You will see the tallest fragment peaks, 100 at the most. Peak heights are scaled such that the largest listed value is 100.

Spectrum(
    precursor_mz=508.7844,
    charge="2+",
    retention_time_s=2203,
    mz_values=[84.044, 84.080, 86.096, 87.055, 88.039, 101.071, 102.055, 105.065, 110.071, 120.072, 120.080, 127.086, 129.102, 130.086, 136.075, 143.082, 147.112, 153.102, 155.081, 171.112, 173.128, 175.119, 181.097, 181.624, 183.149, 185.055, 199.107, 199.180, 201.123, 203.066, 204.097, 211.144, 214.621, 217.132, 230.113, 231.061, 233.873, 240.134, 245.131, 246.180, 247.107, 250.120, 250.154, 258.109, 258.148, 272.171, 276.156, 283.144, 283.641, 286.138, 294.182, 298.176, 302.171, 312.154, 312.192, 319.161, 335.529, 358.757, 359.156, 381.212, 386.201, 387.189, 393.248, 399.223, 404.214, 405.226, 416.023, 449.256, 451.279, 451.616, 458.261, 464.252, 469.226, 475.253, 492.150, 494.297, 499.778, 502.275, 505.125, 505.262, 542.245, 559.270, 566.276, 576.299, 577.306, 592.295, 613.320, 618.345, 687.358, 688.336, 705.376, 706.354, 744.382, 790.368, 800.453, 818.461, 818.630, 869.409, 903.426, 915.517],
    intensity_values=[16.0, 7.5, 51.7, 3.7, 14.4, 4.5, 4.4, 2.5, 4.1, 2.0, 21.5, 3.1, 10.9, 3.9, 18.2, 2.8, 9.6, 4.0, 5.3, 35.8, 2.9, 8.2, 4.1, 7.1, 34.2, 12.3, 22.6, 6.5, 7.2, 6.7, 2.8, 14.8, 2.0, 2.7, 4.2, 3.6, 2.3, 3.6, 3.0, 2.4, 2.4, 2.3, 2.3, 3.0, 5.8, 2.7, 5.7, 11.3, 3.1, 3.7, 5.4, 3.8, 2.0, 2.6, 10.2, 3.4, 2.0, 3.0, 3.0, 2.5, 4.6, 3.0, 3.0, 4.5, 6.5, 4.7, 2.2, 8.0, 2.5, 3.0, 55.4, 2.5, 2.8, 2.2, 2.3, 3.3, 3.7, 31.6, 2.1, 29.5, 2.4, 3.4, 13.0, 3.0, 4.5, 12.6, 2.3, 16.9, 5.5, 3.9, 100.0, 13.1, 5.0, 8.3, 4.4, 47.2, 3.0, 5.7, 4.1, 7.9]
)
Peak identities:
* 147.112 = y1 +K
* 276.156 = y2 +E
* 404.214 = y3 +Q
* 505.262 = y4 +T
* 618.345 = y5 +L
* 705.376 = y6 +S
* 818.461 = y7 +L
* 915.517 = y8 +P
* 458.261 = y8++
* 199.107 = b2 +TP
* 312.192 = b3 +L
* 399.223 = b4 +S
* 129.102 = y1-H2O
* 130.086 = y1-NH3
* 258.148 = y2-H2O
* 386.201 = y3-H2O
* 387.189 = y3-NH3
* 800.453 = y7-H2O
* 449.256 = y8-H2O++
* 181.097 = b2-H2O
* 294.182 = b3-H2O
* 381.212 = b4-H2O
* 494.297 = b5-H2O
* 171.112 = a2
* 499.778 = p-H2O++
* 173.128 = int(LS-CO)
* 183.149 = int(PL-CO)
* 201.123 = int(LS)
* 211.144 = int(PL)
* 230.113 = int(TQ)
* 258.109 = int(QE)
* 298.176 = int(PLS)
* 302.171 = int(SLT)
* 359.156 = int(TQE)
* 84.044 = Imm-E-H2O
* 84.080 = Imm-K-NH3
* 86.096 = Imm-L/I
* 101.071 = Imm-Q
* 102.055 = Imm-E
Plausible peptides:
  TPLSLTQEK [0.99]
PTMs: none; Calculated mass: 1015.5550 Da; Matched intensity: 63%; Cleavages seen: 8 of 8; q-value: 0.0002; Source protein: SWR1-complex protein 4 (SWC4, Q8VZL6); Organism: Arabidopsis thaliana; Measured neutral mass: 1015.554 Da

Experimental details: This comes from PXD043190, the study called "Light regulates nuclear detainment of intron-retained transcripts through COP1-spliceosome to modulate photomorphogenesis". Origin (species): Arabidopsis thaliana. Sample conditions: genotype: DCS3 overexpression (HA tag); treatment: immunoprecipitation bait DCS3 (HA tag). The protease used was trypsin. Setup: Orbitrap Fusion, HCD.